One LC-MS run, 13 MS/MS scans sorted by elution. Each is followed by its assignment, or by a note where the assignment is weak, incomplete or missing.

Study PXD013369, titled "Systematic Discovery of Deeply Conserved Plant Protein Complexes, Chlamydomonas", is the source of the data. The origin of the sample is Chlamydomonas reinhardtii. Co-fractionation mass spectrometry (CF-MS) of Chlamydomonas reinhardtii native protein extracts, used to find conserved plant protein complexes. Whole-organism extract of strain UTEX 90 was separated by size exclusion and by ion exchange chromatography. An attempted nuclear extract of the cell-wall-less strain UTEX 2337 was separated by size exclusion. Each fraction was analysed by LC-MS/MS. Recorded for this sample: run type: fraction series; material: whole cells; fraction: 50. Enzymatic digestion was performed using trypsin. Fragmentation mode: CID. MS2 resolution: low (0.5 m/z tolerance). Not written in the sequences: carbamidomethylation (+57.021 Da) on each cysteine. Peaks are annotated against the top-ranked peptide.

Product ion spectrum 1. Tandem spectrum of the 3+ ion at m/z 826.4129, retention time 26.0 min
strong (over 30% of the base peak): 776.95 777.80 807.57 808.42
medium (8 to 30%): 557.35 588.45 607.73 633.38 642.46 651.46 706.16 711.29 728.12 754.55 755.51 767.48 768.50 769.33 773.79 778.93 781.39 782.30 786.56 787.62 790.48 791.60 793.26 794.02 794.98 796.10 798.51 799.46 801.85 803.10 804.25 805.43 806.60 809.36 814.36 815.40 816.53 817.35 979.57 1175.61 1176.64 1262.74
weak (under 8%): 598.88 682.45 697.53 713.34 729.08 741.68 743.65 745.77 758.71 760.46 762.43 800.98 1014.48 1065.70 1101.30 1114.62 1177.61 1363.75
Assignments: y12 at 1175.61, y12(2+) at 588.45, y13 +S at 1262.74, y14 +T at 1363.75, y14(2+) at 682.45, y16(2+) +AV at 767.48, b12 at 1014.48, b13(2+) +V at 557.35, b14(2+) +T at 607.73, b15(2+) +S at 651.46, b17(2+) +PS at 743.65, b22(2+) at 979.57, b25(2+) +TAA at 1101.30, b14-H2O(2+) at 598.88, b15-H2O(2+) at 642.46, y12 isotope at 1176.64
Proposed peptides:
  RATAAAEASGGAVTSPSSSANLTAAEK selected as M+1 | probable
Intensity explained: 18%

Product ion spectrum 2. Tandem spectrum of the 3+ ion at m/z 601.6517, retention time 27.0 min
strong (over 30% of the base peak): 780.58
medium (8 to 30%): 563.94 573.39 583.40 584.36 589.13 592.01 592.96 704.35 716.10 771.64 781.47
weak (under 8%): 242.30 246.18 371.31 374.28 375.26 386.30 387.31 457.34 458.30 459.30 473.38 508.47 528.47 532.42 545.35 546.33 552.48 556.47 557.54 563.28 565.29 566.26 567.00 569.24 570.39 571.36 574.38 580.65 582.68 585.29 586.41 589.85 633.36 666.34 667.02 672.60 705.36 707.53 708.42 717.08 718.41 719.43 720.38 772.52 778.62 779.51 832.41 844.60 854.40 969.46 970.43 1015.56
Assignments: y2 +AR at 246.18, y3 +E at 375.26, y5 +EE at 633.36, y6 +A at 704.35, y7 +K at 832.41, y8(2+) +L at 473.38, y11(2+) +EEQ at 666.34, y12(2+) +V at 716.10, y13(2+) +E at 780.58, y14(2+) +K at 844.60, b2 +LK at 242.30, b3 +E at 371.31, b8 at 969.46, y13-H2O(2+) at 771.64, y6 isotope at 705.36
Proposed peptides:
  LKEVEEQLKAEEEAR selected as M+2 | secure
Intensity explained: 41%

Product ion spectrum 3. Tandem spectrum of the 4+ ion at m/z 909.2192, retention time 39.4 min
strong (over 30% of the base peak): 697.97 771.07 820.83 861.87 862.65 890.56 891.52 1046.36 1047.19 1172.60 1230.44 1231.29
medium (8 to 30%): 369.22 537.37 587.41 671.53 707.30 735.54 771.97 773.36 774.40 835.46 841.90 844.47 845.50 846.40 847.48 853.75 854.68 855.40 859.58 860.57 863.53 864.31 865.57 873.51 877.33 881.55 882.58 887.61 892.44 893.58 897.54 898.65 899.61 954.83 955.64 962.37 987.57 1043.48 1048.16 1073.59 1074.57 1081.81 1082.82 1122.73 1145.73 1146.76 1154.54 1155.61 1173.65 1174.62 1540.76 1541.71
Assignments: y18(2+) at 897.54, y19(2+) +E at 962.37, y21(2+) +PA at 1046.36, y21(3+) at 697.97, y25(2+) at 1230.44, y25(3+) at 820.83, y26(3+) +V at 853.75, b10 at 1073.59, b10(2+) at 537.37, b11 +V at 1172.60, b15 at 1540.76, b15(2+) at 771.07, b19(2+) at 954.83, b23(2+) at 1145.73, b27(3+) at 893.58, b11-H2O at 1154.54, b14(2+) or y14(2+) at 735.54, b8 or b27-H2O(3+) at 887.61, y22(2+) or b22(2+) at 1081.81, b11-H2O isotope at 1155.61, b11 isotope at 1173.65
Proposed peptides:
  EHVIEAHAADVPAEAPAEAPGVKPPPPEGVELPPGR selected as M+3 | probable
Intensity explained: 41%

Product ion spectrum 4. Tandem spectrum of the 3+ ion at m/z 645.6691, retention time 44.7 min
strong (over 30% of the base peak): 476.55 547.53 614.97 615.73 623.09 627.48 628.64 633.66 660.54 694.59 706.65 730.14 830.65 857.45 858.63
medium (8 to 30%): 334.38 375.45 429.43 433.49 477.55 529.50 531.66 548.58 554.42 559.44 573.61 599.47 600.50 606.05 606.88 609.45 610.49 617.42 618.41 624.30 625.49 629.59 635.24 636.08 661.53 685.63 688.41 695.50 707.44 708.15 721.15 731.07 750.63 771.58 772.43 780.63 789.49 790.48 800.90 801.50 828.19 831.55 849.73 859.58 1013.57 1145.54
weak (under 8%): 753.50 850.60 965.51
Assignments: y3 +ISR at 375.45, y4 +T at 476.55, y5 +A at 547.53, y6 +L at 660.54, y7 +E at 789.49, y11(2+) at 614.97, y14(2+) +SLA at 750.63, y16(2+) +DT at 858.63, b3 +SMD at 334.38, b7 at 706.65, b11 at 1145.54, b11(2+) at 573.61, b13(2+) +EL at 694.59, b14(2+) +A at 730.14, b15(2+) +T at 780.63, y5-H2O at 529.50, b6-H2O at 617.42, b7-H2O at 688.41, b13-H2O(2+) at 685.63, b14-H2O(2+) at 721.15, y7-H2O or b15-H2O(2+) at 771.58, y4 isotope at 477.55, y5 isotope at 548.58, b6-H2O isotope at 618.41, y6 isotope at 661.53, y7 isotope at 790.48
Proposed peptides:
  SMDTSLAPDKVELATISR selected as M+1 | secure
Intensity explained: 48%

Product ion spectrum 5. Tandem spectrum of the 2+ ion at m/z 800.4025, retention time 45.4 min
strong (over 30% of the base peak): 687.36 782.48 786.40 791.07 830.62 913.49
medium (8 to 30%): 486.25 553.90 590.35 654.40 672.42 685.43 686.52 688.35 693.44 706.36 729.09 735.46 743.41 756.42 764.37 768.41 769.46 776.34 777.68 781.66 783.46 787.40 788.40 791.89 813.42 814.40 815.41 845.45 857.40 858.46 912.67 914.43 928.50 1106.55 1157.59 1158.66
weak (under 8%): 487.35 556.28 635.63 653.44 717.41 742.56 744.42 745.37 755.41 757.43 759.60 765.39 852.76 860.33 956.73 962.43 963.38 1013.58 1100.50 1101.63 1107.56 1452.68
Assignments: y4 at 556.28, y5 +E at 685.43, y6 +Q at 813.42, y8 +TV at 1013.58, y9 +S at 1100.50, y10 +G at 1157.59, y13(2+) +GEL at 729.09, y14(2+) +A at 764.37, b8 at 687.36, b9 +V at 786.40, y14-H2O(2+) at 755.41, b9-H2O at 768.41, prec-H2O(2+) at 791.07, b8 isotope at 688.35, b9 isotope at 787.40, y10 isotope at 1158.66
Proposed peptides:
  AAGELGSTVQEMLHR selected as M+1 | secure
Intensity explained: 34%

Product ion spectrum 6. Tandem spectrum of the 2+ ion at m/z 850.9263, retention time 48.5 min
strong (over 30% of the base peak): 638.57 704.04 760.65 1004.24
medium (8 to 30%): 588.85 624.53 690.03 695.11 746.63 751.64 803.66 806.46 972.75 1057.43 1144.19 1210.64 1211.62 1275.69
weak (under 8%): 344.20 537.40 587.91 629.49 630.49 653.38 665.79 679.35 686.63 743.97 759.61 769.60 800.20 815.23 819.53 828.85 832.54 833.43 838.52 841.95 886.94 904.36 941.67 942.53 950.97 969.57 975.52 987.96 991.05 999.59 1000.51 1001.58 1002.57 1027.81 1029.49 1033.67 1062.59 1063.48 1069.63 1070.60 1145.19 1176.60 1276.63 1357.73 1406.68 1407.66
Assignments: y8 at 1000.51, y10 +PI at 1210.64, y11 +F at 1357.73, y11(2+) at 679.35, y12(2+) +E at 743.97, b3 +TLE at 344.20, b7 at 838.52, b8 +H at 975.52, b9 +S at 1062.59, b10 +N at 1176.60, b10(2+) at 588.85, b11 +V at 1275.69, b11(2+) at 638.57, b12 +M at 1406.68, b12(2+) at 704.04, b13(2+) +L at 760.65, b12-H2O(2+) at 695.11, b13-H2O(2+) at 751.64, prec-H2O(2+) at 841.95, y8 isotope at 1001.58, y10 isotope at 1211.62, b11 isotope at 1276.63, b12 isotope at 1407.66
Proposed peptides:
  TLEFPIHHSNVMLY | secure
Intensity explained: 56%

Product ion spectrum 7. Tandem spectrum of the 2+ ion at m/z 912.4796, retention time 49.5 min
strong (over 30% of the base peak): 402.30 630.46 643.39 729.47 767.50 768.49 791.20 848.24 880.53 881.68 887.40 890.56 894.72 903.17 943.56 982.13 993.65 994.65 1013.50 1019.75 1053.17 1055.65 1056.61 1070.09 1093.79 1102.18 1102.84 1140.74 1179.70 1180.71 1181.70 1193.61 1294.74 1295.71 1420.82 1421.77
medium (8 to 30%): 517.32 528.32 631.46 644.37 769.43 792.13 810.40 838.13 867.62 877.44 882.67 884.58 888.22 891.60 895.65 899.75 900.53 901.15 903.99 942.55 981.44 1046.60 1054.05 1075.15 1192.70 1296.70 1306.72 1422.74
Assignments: y3 +NLR at 402.30, y4 +D at 517.32, y5 +L at 630.46, y6 +H at 767.50, y7 +L at 880.53, y8 +I at 993.65, y9 +W at 1179.70, y10 +D at 1294.74, y14(2+) at 848.24, b6 at 644.37, b8 +WI at 943.56, b10 +LH at 1193.61, b11 +L at 1306.72, b12 +D at 1421.77, prec-H2O(2+) at 903.17, y5 isotope at 631.46, b12 isotope at 1422.74
Proposed peptides:
  KLGN[Deamidated]DDWILHLDNLR selected as M+1 | probable
Intensity explained: 31%

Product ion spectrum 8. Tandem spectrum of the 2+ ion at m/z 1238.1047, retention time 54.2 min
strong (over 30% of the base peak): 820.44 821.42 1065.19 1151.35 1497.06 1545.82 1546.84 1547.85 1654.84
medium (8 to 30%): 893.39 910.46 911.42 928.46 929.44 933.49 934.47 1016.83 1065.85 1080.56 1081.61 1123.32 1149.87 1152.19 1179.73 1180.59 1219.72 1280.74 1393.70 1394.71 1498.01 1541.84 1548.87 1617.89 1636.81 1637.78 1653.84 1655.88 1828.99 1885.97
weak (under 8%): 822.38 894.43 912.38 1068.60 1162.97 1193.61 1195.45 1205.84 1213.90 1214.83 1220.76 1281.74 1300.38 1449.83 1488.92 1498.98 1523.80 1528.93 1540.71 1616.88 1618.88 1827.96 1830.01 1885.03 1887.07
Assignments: y7 at 820.44, y8 +L at 933.49, y9 +F at 1080.56, y10 +V at 1179.73, y11 +T at 1280.74, y14 +PPA at 1545.82, y15 +A at 1616.88, y17 +PN[Deamidated] at 1828.99, y18 +G at 1885.97, y21(2+) +PDF at 1123.32, y22(2+) +G at 1151.35, b10 at 929.44, b15 at 1394.71, b16 +F at 1541.84, b17 +L at 1654.84, y14-NH3 at 1528.93, b16-H2O at 1523.80, b17-H2O at 1636.81, y7 isotope at 821.42, y8 isotope at 934.47, y10 isotope at 1180.59, y11 isotope at 1281.74, b17 isotope at 1655.88, y17 isotope at 1830.01, y18 isotope at 1887.07
Proposed peptides:
  TAGPDFGPN[Deamidated]APPATVFLPNDEAFK selected as M+1 | uncertain
  TAGPDFGPNAPPATVFLPNDEAFK selected as M+2 | outside chance
  TAGPDFGPNAPPATVFLPN[Deamidated]DEAFK selected as M+1 | outside chance
The extra dalton could be deamidation or an isotope peak.

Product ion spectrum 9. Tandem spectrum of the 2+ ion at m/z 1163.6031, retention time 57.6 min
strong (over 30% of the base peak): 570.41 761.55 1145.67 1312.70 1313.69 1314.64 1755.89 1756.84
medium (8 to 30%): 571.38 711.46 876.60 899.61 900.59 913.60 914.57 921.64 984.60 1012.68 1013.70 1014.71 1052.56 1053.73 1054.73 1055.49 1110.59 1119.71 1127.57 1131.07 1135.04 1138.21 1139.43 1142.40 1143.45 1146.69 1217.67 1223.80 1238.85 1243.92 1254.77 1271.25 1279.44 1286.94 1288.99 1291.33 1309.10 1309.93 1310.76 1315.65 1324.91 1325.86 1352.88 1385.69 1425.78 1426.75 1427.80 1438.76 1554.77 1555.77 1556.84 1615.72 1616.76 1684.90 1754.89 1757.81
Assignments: y5 at 570.41, y13 at 1312.70, y14 +L at 1425.78, y15 +E at 1554.77, b8 at 899.61, b9 +L at 1012.68, b17 at 1754.89, a9 at 984.60, y5 isotope at 571.38
Proposed peptides:
  MVLLDVVELPMDEGAAAPPTQK selected as M+2 | uncertain

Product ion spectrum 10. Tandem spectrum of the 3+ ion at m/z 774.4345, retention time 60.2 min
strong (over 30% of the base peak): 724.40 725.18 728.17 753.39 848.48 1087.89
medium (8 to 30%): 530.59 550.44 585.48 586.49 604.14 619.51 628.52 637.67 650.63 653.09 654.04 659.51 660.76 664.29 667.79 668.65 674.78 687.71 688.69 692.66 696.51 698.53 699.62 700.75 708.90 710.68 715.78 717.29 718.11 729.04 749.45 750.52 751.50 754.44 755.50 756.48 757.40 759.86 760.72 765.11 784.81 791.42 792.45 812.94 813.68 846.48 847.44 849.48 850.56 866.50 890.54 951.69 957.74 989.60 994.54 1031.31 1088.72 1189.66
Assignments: y5 at 696.51, y6 +G at 753.39, y7 +L at 866.50, y9 +GA at 994.54, y13(2+) at 667.79, b9(2+) at 550.44, b11(2+) +VG at 628.52, b13(2+) +AG at 692.66, b14(2+) +A at 728.17, b15(2+) +L at 784.81, b16(2+) +G at 812.94, b18(2+) +CE at 957.74, b19(2+) +F at 1031.31, b20(2+) +L at 1087.89, y7-H2O at 848.48, y6 isotope at 754.44
Proposed peptides:
  RLSQLQLFLVGAGALGCEFLK selected as M+1 | secure
Intensity explained: 30%

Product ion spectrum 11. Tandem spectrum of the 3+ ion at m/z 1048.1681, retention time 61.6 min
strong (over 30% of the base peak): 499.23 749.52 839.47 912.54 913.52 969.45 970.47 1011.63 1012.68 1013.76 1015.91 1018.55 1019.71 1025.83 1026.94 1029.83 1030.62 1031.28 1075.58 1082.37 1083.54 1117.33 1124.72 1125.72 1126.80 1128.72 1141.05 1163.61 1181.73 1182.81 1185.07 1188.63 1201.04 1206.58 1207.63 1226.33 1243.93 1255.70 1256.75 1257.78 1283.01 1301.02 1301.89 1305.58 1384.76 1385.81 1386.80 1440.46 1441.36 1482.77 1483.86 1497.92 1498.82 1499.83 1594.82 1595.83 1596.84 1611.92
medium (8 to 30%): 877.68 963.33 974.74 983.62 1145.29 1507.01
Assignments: y8 at 1018.55, y9 +G at 1075.58, y10 +M at 1206.58, y11 +V at 1305.58, y16(2+) at 963.33, y20(2+) at 1226.33, y21(2+) +I at 1283.01, y25(2+) at 1507.01, b21(2+) at 1243.93, b22(2+) +D at 1301.02, b24(2+) +YD at 1440.46, b25(2+) +D at 1497.92, b8-NH3 at 983.62, y8 isotope at 1019.71, y10 isotope at 1207.63
Proposed peptides:
  KGYEVIYFTDVLDEYVMGHLLDYDDK selected as M+2 | secure
Intensity explained: 22%

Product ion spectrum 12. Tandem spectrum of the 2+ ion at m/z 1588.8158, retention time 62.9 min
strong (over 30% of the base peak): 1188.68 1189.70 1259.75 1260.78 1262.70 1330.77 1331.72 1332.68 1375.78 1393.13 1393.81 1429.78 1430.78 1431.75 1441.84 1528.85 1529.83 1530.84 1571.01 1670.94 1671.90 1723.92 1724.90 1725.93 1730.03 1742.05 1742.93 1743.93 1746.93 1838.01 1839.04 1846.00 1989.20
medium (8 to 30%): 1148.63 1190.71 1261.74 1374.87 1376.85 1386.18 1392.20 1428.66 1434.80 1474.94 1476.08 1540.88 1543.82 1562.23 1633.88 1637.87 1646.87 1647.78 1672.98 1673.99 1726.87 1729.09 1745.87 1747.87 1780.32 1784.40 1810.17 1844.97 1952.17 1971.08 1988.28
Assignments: y13 at 1188.68, y14 +A at 1259.75, y15 +A at 1330.77, y16 +V at 1429.78, y17 +V at 1528.85, y19 +AA at 1670.94, y20 +A at 1742.05, b18 at 1646.87, b19 +V at 1745.87, b20 +V at 1844.97, y13 isotope at 1189.70, y15 isotope at 1331.72, y16 isotope at 1430.78, y17 isotope at 1529.83, b18 isotope at 1647.78, y19 isotope at 1671.90
Proposed peptides:
  VAINYASSAGAAEEVAAAVVAAGGEAMVVGANVGK selected as M+2 | outside chance
  VAIN[Deamidated]YASSAGAAEEVAAAVVAAGGEAMVVGANVGK selected as M+1 | outside chance
The extra dalton could be deamidation or an isotope peak.

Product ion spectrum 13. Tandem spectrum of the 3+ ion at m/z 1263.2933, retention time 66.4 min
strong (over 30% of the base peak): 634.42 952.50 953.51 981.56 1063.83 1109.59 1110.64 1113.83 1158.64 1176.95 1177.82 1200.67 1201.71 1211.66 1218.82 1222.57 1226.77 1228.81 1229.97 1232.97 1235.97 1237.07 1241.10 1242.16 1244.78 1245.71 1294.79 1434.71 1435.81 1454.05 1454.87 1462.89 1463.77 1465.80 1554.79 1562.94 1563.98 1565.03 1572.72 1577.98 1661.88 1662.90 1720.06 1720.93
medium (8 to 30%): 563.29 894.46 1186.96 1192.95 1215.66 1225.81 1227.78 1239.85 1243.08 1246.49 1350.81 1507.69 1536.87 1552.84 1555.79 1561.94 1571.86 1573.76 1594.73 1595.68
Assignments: y5 at 563.29, y6 +A at 634.42, y8 +FL at 894.46, y9 +S at 981.56, y10 +Q at 1109.59, y11 +L at 1222.57, y13 +NE at 1465.80, y14 +E at 1594.73, y19(2+) at 1063.83, y21(2+) +QV at 1176.95, y24(2+) +LAY at 1350.81, b11 at 1200.67, b13 +AY at 1434.71, b14 +Q at 1562.94, b15 +V at 1661.88, b22(2+) at 1218.82, b31(2+) at 1720.06, b11 isotope at 1201.71, b13 isotope at 1435.81, b14 isotope at 1563.98, y14 isotope at 1595.68, b15 isotope at 1662.90
Proposed peptides:
  LITGSEDEELLAYQVGFDLVENELQSFLADVSSR selected as M+1 | probable
Intensity explained: 34%